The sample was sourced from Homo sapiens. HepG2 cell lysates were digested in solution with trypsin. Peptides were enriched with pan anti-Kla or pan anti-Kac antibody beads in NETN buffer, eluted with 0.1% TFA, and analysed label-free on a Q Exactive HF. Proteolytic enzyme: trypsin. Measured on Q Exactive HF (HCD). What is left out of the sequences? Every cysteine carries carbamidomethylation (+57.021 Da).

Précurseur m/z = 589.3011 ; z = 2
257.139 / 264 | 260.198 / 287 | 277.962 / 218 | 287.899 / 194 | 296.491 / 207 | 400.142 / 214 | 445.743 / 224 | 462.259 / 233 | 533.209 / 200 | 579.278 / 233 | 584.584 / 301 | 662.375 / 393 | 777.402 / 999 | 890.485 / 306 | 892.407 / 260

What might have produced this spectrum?
ESALDK(+72.02)SDLK, probability 90%

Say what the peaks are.
y6 at 777.402 | y5 at 662.375 | y7 at 890.485 | y2 at 260.198 | y4 at 462.259 | y7++ at 445.743

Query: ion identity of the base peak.
That peak, m/z 777.402, is y6: the last 6 residues (DKSDLK), charge 1+.